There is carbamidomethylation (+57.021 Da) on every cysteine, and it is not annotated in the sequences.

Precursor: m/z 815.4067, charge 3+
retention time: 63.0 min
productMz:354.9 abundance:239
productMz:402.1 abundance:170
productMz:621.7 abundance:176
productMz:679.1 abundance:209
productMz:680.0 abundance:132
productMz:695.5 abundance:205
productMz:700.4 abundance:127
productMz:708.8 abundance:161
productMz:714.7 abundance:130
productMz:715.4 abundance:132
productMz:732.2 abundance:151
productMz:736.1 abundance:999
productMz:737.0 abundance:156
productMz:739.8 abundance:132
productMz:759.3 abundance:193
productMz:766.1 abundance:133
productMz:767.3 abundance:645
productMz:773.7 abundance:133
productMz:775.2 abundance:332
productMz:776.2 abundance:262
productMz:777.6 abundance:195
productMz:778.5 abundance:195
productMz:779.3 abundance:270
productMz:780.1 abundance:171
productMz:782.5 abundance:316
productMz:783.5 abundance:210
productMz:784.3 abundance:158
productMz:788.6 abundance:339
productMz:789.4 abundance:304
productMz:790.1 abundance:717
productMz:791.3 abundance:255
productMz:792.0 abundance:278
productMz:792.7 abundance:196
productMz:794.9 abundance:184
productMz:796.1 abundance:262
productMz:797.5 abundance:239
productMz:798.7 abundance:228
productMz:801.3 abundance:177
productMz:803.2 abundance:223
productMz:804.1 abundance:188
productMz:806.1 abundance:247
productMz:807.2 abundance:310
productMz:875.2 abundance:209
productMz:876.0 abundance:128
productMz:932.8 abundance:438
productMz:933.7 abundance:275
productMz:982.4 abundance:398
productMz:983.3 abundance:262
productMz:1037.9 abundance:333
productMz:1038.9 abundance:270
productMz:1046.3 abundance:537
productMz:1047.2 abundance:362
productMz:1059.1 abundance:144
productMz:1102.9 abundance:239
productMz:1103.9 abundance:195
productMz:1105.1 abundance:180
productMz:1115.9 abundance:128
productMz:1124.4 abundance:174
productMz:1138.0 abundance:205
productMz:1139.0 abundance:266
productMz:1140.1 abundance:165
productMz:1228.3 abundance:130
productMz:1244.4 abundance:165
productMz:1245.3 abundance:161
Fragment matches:
mz,ion
621.7,y12++
695.5,b7+
736.1,y20+++
778.5,b8-H2O+
779.3,y7+ or b8-NH3+
792.0,y22+++
932.8,y17++
982.4,y18++
1046.3,y19++
1139.0,y21++
Peptide call: APAIQVDTFCVHGGPDGYITGIR, 99%
Chemical formula: C108H166N30O33S
Calculated monoisotopic mass: 2443.1954 Da
Explained intensity: 24%
Measured neutral mass: 2443.198 Da
Residues the ladder does not order: T8-V11, H12-R23

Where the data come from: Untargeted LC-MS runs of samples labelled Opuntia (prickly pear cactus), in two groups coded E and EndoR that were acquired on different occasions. The peptides result from digestion with trypsin. The data were collected using CID fragmentation. Fragment m/z values are accurate only to about 0.5.